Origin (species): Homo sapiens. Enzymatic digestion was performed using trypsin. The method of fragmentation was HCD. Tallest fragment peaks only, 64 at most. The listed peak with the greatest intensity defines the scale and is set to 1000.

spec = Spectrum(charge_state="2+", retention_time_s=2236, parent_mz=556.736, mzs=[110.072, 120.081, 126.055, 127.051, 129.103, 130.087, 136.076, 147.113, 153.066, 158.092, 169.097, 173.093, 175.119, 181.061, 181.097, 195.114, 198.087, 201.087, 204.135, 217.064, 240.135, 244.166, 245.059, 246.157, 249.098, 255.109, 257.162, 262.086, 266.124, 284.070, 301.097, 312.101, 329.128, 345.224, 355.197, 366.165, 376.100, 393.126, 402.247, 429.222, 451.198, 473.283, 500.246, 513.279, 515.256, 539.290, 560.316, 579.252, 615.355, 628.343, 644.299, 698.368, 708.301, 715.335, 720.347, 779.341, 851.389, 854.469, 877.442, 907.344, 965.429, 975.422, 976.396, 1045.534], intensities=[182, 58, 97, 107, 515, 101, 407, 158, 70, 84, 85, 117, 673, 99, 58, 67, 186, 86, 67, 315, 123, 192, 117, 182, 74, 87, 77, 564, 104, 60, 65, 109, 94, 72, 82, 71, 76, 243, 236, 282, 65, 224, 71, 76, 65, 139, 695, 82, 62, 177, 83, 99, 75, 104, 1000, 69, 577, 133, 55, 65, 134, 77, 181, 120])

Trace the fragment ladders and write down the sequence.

Converting the precursor at m/z 556.736 (2+) to neutral mass gives 1111.457 Da.

The y-ion series, read from the C-terminus, with a start of 19.018 (water plus a proton):
y1 175.119: +156.101 = R
y2 246.157: +71.038 = A
y3 345.224: +99.067 = V
y4 402.247: +57.023 = G
y5 473.283: +71.036 = A
y6 560.316: +87.033 = S
y7 720.347: +160.031 = C(+57.02)
y8 851.389: +131.042 = M
y9 965.429: +114.040 = N
From the final y ion to the full peptide (MH+): 147.04 = M(+15.99)

Start at 1.007 (a proton) and follow the b series from the N-terminus:
b2 262.086: +261.079 = perhaps C(+57.02) + T, or M(+15.99) + N (order unknown)
b3 393.126: +131.040 = M

Match = M(+15.99)NMC(+57.02)SAGVAR, mass (calc.) = 1111.457 Da.

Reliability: 99%
Peak annotations: 175.119 = y1 +R; 246.157 = y2 +A; 345.224 = y3 +V; 402.247 = y4 +G; 473.283 = y5 +A; 560.316 = y6 +S; 720.347 = y7 +C(+57.02); 851.389 = y8 +M; 965.429 = y9 +N; 262.086 = b2 +M(+15.99)N; 393.126 = b3 +M; 158.092 = y1-NH3; 198.087 = b2-CH4SO; 245.059 = b2-NH3; 329.128 = b3-CH4SO; 376.100 = b3-NH3